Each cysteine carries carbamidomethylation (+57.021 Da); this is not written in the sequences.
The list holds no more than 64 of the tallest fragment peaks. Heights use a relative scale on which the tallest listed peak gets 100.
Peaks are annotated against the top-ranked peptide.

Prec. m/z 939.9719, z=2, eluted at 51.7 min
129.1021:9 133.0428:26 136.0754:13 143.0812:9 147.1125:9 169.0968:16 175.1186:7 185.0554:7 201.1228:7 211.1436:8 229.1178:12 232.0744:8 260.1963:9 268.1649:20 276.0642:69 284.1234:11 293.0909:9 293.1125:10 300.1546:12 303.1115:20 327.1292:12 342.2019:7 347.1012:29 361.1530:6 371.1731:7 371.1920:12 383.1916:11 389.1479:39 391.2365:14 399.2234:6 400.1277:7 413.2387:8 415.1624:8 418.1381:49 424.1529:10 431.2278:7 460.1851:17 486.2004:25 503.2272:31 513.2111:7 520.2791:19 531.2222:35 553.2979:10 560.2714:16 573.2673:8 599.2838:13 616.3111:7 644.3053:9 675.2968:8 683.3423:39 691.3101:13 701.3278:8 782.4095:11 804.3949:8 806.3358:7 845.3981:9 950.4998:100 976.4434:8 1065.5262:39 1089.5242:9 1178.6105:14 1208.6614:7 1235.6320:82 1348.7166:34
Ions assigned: 147.1125 y1 +K; 260.1963 y2 +L; 391.2365 y3 +M; 520.2791 y4 +E; 683.3423 y5 +Y; 782.4095 y6 +V; 950.4998 y8 +PA; 1065.5262 y9 +D; 1178.6105 y10 +L; 1235.6320 y11 +G; 1348.7166 y12 +L; 143.0812 b2 +AA; 303.1115 b3 +C; 418.1381 b4 +D; 531.2222 b5 +L; 644.3053 b6 +L; 701.3278 b7 +G; 129.1021 y1-H2O; 400.1277 b4-H2O; 513.2111 b5-H2O; 503.2272 a5; 616.3111 a6; 169.0968 internal PA; 201.1228 internal DL-CO; 229.1178 internal DL; 232.0744 internal AC; 268.1649 internal PAV; 276.0642 internal CD; 284.1234 internal DPA; 293.1125 internal YE; 342.2019 internal DLL; 347.1012 internal ACD; 383.1916 internal GLDP; 389.1479 internal CDL; 399.2234 internal DLLG; 424.1529 internal YEM; 431.2278 internal PAVY; 460.1851 internal ACDL; 560.2714 internal PAVYE; 691.3101 internal PAVYEM; 133.0428 immonium C(cam); 136.0754 immonium Y
Possible identities:
#1 AACDLLGLDPAVYEMLK	confident
Monoisotopic mass: 1877.9267 Da | Precursor mass error: +1.4 ppm | Matched intensity: 81% | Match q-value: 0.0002 | Protein: Glutamate dehydrogenase (COPRO5265_0158, B5Y6Y1) | Species: Coprothermobacter proteolyticus | Measured neutral mass: 1877.929 Da | Stretches of unproven order: P10-A11

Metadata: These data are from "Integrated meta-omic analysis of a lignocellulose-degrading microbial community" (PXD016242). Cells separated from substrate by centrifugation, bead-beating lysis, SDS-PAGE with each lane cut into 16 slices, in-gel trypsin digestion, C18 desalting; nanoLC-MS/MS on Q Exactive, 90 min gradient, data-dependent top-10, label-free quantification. Enzyme: trypsin. Fragmentation by HCD; spectra measured on Q Exactive.